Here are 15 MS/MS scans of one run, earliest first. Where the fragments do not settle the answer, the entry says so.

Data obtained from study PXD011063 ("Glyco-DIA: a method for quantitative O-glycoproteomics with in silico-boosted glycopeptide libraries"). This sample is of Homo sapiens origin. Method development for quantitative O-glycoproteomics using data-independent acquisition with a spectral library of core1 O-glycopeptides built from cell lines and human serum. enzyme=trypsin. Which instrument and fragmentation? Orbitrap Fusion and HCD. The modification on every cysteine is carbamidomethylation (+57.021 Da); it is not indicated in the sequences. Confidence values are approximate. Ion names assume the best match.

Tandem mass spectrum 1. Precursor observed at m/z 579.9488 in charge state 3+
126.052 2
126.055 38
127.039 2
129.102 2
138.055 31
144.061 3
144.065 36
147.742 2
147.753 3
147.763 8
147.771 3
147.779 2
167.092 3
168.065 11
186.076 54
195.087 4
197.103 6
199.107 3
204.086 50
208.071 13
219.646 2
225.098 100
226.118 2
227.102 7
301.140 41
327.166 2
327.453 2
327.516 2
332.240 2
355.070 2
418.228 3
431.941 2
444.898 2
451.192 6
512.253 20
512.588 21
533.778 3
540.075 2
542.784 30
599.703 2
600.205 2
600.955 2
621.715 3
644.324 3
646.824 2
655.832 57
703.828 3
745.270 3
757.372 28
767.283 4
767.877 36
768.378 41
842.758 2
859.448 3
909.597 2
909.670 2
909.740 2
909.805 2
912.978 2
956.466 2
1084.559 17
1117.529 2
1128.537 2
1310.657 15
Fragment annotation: no ion series assigned
Candidates: unassigned
Measured neutral mass: 1736.825 Da

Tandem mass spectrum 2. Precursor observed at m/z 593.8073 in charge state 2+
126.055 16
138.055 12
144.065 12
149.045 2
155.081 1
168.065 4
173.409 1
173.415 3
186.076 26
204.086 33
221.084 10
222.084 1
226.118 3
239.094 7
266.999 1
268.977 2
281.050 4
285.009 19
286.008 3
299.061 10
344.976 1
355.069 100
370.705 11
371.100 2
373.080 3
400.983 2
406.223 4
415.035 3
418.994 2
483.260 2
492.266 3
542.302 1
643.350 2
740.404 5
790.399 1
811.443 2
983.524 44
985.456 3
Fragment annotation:
mz,ion
138.06,HexNAc fragment oxonium
144.07,HexNAc fragment oxonium
155.08,b2-H2O
168.07,HexNAc-2H2O oxonium
186.08,HexNAc-H2O oxonium
204.09,HexNAc oxonium
226.12,b3-H2O
370.71,y7^2
406.22,y8^2
492.27,Y0^2
542.30,y5
643.35,y6
740.40,y7
811.44,y8
983.52,Y0
Candidates:
1. ATAPTAQAPR with O-linked sugar of composition HexNAc1 (+203.079 Da) (unlocalised)	90%
Measured neutral mass: 1185.600 Da

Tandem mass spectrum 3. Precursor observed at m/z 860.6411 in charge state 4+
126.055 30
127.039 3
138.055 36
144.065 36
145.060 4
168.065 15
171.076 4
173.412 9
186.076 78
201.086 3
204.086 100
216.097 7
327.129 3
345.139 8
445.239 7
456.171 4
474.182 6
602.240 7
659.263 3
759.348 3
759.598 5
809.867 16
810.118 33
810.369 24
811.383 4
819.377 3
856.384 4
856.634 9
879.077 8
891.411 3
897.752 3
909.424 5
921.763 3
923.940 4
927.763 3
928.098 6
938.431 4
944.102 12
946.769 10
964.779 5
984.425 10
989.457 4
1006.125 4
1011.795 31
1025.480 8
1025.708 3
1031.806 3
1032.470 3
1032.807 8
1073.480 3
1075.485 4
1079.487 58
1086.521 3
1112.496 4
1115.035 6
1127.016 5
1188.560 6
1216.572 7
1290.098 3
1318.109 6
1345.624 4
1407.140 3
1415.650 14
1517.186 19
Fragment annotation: no ion series assigned
Candidates: no peptide assigned
Measured neutral mass: 3438.535 Da

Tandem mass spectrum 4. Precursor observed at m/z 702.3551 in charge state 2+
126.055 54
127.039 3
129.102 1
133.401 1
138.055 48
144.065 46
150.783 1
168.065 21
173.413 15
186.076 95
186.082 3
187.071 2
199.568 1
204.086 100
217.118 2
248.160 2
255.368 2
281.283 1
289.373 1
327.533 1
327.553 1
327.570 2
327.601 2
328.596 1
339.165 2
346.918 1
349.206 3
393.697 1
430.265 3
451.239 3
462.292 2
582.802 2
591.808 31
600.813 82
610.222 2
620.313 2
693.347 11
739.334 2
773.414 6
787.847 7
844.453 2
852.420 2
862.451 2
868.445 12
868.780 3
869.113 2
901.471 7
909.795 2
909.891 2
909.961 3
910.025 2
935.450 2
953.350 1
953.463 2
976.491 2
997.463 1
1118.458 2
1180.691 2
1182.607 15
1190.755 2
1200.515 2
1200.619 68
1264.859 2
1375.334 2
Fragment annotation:
mz,ion
129.10,y1-H2O
138.06,HexNAc fragment oxonium
144.07,HexNAc fragment oxonium
168.07,HexNAc-2H2O oxonium
186.08,HexNAc-H2O oxonium
187.07,b2
204.09,HexNAc oxonium
248.16,y2
339.17,b4-H2O
349.21,y3
451.24,y9^2
462.29,y4
600.81,Y0^2
739.33,b8
773.41,y7
844.45,y8
852.42,b9
901.47,y9
935.45,b10-H2O
953.46,b10
1200.62,Y0
Candidates:
1. EGLGASSHITTK and O-linked sugar of composition HexNAc1 (+203.079 Da), position not fixed by the fragments	90%
Measured neutral mass: 1402.696 Da

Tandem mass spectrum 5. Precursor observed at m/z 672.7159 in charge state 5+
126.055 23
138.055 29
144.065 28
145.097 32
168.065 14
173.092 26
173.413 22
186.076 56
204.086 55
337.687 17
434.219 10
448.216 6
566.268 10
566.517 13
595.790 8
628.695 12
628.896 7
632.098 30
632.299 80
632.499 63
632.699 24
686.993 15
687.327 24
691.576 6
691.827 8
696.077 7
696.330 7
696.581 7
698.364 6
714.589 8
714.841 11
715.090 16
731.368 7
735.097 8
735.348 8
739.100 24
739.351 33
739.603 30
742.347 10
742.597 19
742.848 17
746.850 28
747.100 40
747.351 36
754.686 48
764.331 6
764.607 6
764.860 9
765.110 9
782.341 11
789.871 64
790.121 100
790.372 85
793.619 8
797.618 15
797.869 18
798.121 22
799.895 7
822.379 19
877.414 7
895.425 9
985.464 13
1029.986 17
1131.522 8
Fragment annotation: no ion series assigned
Candidates: unidentified
Measured neutral mass: 3358.543 Da

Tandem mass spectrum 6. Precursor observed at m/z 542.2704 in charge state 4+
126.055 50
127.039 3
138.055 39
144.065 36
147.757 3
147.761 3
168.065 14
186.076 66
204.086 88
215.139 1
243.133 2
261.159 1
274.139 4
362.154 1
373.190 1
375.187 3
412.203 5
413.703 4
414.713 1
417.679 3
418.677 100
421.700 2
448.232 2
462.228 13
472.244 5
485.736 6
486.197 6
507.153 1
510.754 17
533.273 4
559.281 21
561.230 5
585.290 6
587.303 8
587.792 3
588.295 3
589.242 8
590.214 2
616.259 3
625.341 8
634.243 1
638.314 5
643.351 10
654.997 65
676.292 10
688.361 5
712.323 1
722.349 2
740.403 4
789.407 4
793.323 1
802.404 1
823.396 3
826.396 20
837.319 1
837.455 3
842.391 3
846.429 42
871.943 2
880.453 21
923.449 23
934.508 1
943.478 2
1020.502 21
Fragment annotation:
mz,ion
138.06,HexNAc fragment oxonium
144.07,HexNAc fragment oxonium
168.07,HexNAc-2H2O oxonium
186.08,HexNAc-H2O oxonium
204.09,HexNAc oxonium
373.19,y10^3
413.70,y7^2
462.23,y8^2
510.75,y9^2
559.28,y10^2
587.30,Y0^3
587.79,y11^2
588.30,y11^2+i
616.26,y5
625.34,b7-H2O
638.31,y12^2
643.35,b7
655.00,Y1^3
712.32,y6-NH3
740.40,b8
802.40,y16^2
826.40,y7
837.46,b9
880.45,Y0^2
923.45,y8
934.51,b10
1020.50,y9
Candidates:
1. RSAAVTGPPPPLSHCGR with O-linked sugar of composition HexNAc2 (+406.159 Da); the site is not settled	90%
Measured neutral mass: 2165.052 Da

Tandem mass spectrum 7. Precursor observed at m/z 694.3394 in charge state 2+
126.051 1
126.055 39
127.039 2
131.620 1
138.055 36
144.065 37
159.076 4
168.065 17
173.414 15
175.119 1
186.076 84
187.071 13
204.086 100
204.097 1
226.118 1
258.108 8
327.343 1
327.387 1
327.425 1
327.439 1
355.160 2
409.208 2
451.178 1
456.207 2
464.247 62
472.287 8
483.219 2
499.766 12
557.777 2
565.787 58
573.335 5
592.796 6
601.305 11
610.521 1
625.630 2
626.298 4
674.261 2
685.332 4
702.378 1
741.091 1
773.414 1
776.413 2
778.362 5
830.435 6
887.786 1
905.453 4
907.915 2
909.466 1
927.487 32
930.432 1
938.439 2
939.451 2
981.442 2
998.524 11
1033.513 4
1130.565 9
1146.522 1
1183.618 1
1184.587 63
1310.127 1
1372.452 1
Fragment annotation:
mz,ion
138.06,HexNAc fragment oxonium
144.07,HexNAc fragment oxonium
159.08,a2
168.07,HexNAc-2H2O oxonium
175.12,y1
186.08,HexNAc-H2O oxonium
187.07,b2
204.09,HexNAc oxonium
226.12,int. APG
258.11,b3
355.16,b4
456.21,int. PGAET
464.25,y9^2
472.29,y4
483.22,b6
499.77,y10^2
573.34,y5
592.80,Y0^2
702.38,y6
773.41,y7
830.44,y8
927.49,y9
998.52,y10
1184.59,Y0
Candidates:
1. GEAPGAETPSLR and O-linked sugar of composition HexNAc1 (+203.079 Da), position not fixed by the fragments	90%
Measured neutral mass: 1386.664 Da

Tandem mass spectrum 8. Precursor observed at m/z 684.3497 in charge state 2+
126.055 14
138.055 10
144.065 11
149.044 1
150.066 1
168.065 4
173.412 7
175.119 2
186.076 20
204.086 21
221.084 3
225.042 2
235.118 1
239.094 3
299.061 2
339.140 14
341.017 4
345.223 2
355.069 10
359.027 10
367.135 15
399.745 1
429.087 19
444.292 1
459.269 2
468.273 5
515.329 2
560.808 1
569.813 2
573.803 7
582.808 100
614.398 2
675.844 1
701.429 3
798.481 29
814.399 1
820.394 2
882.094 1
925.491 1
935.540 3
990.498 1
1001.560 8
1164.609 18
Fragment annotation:
mz,ion
138.06,HexNAc fragment oxonium
144.07,HexNAc fragment oxonium
168.07,HexNAc-2H2O oxonium
175.12,y1
186.08,HexNAc-H2O oxonium
204.09,HexNAc oxonium
235.12,int. HP
339.14,a4
345.22,y3
367.14,b4
399.75,y8^2
444.29,y4
459.27,y9-H2O^2
468.27,y9^2
515.33,y5
582.81,Y0^2
614.40,y6
701.43,y7
798.48,y8
820.39,b9
935.54,y9
990.50,b11
1164.61,Y0
Candidates:
1. GGDHPS(+203.08)VAVGIR	90%
Measured neutral mass: 1366.685 Da

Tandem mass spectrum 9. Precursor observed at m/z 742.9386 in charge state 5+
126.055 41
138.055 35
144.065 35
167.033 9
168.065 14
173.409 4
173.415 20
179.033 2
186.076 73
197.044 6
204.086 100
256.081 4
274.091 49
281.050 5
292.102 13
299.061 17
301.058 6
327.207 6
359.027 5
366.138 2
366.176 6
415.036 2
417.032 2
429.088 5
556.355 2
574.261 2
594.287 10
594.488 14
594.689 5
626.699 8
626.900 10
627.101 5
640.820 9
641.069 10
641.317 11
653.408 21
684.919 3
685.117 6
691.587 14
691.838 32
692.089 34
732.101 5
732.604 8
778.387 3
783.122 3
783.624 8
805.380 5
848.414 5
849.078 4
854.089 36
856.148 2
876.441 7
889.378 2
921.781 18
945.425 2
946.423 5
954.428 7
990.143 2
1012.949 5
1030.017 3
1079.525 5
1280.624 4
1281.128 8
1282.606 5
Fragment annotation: no ion series assigned
Candidates: no peptide assigned
Measured neutral mass: 3709.657 Da

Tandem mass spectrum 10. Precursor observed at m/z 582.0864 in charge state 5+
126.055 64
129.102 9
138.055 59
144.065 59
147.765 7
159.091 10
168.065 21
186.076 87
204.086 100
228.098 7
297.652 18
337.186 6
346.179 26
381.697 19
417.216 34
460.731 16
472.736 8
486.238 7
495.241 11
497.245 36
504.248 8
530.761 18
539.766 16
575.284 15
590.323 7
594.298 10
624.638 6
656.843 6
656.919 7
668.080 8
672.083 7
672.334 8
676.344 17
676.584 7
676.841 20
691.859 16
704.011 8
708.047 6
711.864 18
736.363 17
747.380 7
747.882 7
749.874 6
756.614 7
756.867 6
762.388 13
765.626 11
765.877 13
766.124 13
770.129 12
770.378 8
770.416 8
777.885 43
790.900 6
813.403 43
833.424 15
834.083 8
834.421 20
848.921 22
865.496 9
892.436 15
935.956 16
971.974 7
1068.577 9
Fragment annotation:
mz,ion
138.06,HexNAc fragment oxonium
144.07,HexNAc fragment oxonium
159.09,W immonium
168.07,HexNAc-2H2O oxonium
186.08,HexNAc-H2O oxonium
204.09,HexNAc oxonium
297.65,b6^2
337.19,int. PPAA
346.18,b7^2
381.70,b8^2
417.22,b9^2
460.73,b10^2
495.24,b11-H2O^2
497.25,b5
504.25,b11^2
530.76,b12-H2O^2
539.77,b12^2
575.28,b13^2
590.32,y10^2
594.30,b6
676.34,y12^2
676.58,Y1^4
676.84,Y1^4+i
711.86,y13^2
747.38,y14^2
747.88,y14^2+i
762.39,b8
790.90,y15^2
833.42,b9
834.08,Y0^3
834.42,y16^2
865.50,y7
Candidates:
1. GRPGEPPAASSAAGDAGWPNKHTLR plus O-linked sugar of composition HexNAc2 (+406.159 Da), site not determined	90%
Measured neutral mass: 2905.396 Da

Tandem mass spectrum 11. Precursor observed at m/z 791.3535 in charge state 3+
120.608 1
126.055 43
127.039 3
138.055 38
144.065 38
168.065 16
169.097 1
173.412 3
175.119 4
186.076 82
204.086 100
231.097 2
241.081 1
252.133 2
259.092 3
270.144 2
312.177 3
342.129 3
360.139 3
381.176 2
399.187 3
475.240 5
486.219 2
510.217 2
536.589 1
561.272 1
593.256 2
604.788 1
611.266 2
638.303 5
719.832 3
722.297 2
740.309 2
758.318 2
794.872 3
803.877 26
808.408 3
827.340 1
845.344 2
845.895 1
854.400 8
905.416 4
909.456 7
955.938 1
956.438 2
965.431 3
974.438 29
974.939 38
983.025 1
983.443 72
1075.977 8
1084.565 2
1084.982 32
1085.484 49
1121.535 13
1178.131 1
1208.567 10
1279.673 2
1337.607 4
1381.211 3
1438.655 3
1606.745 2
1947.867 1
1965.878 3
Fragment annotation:
mz,ion
138.06,HexNAc fragment oxonium
144.07,HexNAc fragment oxonium
168.07,HexNAc-2H2O oxonium
169.10,int. PA
175.12,y1
186.08,HexNAc-H2O oxonium
204.09,HexNAc oxonium
231.10,a2
241.08,b2-H2O
252.13,int. TPA-H2O
259.09,b2
270.14,int. TPA
312.18,y2
342.13,b3-H2O
360.14,b3
399.19,int. ETPA
475.24,y3
486.22,int. PATES
510.22,b5-H2O
561.27,y9^2
604.79,y10^2
611.27,b6-H2O
638.30,y4
719.83,y12^2
740.31,b7-H2O
758.32,b7
794.87,y14-H2O^2
803.88,y14^2
808.41,y6
827.34,b8-H2O
845.34,b8
854.40,y15^2
909.46,y7
983.44,Y0^2
1084.98,Y1^2
1085.48,Y1^2+i
1121.54,y9
1208.57,y10
1337.61,y11
1438.66,y12
1606.75,y14
1965.88,Y0
Candidates:
1. EETPATESPDTGLYYHR, carrying O-linked sugar of composition HexNAc2 (+406.159 Da) at an undetermined site	90%
Measured neutral mass: 2371.039 Da

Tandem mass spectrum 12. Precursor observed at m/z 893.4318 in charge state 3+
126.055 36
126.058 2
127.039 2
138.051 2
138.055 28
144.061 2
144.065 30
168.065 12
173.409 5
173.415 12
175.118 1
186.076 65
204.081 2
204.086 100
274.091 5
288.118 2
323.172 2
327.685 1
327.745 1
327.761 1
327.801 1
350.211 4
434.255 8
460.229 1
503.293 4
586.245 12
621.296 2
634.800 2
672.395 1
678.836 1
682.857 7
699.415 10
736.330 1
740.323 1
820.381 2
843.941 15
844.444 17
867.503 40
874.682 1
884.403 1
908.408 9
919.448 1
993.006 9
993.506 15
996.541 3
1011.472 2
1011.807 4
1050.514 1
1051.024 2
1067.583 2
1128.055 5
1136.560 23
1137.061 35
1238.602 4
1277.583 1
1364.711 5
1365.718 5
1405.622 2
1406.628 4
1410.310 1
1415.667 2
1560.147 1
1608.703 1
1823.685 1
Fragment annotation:
mz,ion
138.06,HexNAc fragment oxonium
144.07,HexNAc fragment oxonium
168.07,HexNAc-2H2O oxonium
175.12,y1
186.08,HexNAc-H2O oxonium
204.09,HexNAc oxonium
288.12,b3
323.17,int. PGPA
350.21,y6^2
434.26,y8^2
503.29,y4
586.25,b7
682.86,y13^2
699.42,y6
740.32,b9
843.94,y17^2
844.44,y17^2+i
867.50,y8
908.41,b11
993.01,y21^2
993.51,y21^2+i
996.54,y9
1050.51,y22^2
1051.02,y22^2+i
1067.58,y10
1136.56,Y0^2
1137.06,Y0^2+i
1364.71,y13
1365.72,y13+i
1405.62,b16
Candidates:
1. TADPGGSPGPAPAEAEPAPVQSLR with O-linked sugar of composition HexNAc2 (+406.159 Da) (unlocalised)	90%
Measured neutral mass: 2677.274 Da

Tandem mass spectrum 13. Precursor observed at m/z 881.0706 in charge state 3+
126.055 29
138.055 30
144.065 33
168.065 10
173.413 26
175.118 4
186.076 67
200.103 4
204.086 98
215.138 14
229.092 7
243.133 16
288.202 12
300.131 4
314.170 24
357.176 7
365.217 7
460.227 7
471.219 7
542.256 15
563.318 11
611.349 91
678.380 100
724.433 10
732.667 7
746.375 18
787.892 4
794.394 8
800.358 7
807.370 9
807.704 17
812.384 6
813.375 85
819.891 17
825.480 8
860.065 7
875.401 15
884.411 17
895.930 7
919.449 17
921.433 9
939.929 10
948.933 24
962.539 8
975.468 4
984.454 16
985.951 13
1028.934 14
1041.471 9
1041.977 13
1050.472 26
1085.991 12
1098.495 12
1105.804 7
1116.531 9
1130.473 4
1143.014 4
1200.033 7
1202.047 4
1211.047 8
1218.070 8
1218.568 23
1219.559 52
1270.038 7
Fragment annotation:
mz,ion
138.06,HexNAc fragment oxonium
144.07,HexNAc fragment oxonium
168.07,HexNAc-2H2O oxonium
175.12,y1
186.08,HexNAc-H2O oxonium
204.09,HexNAc oxonium
215.14,a2
229.09,int. NN
243.13,b2
288.20,y2
300.13,int. NNA
357.18,b3
471.22,b4
542.26,b5
611.35,y5
724.43,y6
732.67,y19^3
746.38,y13^2
787.89,y14-CH4SO^2
813.38,Y0^3
819.89,y14^2
825.48,y7
875.40,y15-H2O^2
884.41,y15^2
939.93,y16-H2O^2
948.93,y16^2
962.54,y8
984.45,y17^2
1041.47,y18^2
1041.98,y18^2+i
1098.50,y19^2
1219.56,Y0^2
Candidates:
1. LENNAEEM(+15.99)GDEEVHT(+203.08)IPPELR	90%
Measured neutral mass: 2640.190 Da

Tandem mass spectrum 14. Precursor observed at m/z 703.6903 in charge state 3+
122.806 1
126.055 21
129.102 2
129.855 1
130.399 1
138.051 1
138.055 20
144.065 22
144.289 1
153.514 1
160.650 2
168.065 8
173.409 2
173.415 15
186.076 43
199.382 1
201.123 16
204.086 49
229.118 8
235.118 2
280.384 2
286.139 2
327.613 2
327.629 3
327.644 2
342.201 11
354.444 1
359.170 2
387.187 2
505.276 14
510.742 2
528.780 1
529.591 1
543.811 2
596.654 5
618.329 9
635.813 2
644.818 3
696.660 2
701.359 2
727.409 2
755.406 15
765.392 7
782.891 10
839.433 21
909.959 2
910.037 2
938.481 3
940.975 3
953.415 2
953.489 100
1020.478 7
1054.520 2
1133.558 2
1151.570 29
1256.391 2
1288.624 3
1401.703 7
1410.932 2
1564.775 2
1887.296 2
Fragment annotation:
mz,ion
129.10,y1-H2O
138.06,HexNAc fragment oxonium
144.07,HexNAc fragment oxonium
168.07,HexNAc-2H2O oxonium
186.08,HexNAc-H2O oxonium
201.12,a2
204.09,HexNAc oxonium
229.12,b2
235.12,int. HP
286.14,int. PST
342.20,b3
359.17,int. PGGF
387.19,int. PSTT
505.28,y5
635.81,y12-H2O^2
644.82,y12^2
701.36,b12^2
727.41,a6
755.41,b6
765.39,y7
782.89,y14^2
839.43,y15^2
953.49,Y0^2
1054.52,y10
1133.56,y11-H2O
1151.57,y11
1288.62,y12
1401.70,b12
1564.78,y14
Candidates:
1. DIIYLHPSTTPYPGGFK plus O-linked sugar of composition HexNAc1 (+203.079 Da), site not determined	90%
Measured neutral mass: 2108.049 Da

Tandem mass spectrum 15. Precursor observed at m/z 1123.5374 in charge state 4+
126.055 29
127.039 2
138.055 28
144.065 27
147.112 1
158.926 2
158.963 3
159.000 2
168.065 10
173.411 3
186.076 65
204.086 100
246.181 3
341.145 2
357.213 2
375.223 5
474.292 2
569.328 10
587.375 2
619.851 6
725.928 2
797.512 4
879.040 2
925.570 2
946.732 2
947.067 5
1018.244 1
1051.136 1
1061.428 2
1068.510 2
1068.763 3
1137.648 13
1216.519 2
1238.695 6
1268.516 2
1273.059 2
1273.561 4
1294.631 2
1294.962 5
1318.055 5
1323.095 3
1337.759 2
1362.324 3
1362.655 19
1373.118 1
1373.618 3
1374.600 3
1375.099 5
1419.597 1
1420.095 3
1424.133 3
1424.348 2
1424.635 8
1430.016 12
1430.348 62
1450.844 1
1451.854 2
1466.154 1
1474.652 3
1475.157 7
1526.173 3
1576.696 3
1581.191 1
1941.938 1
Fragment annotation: no ion series assigned
Candidates: no peptide assigned
Measured neutral mass: 4490.120 Da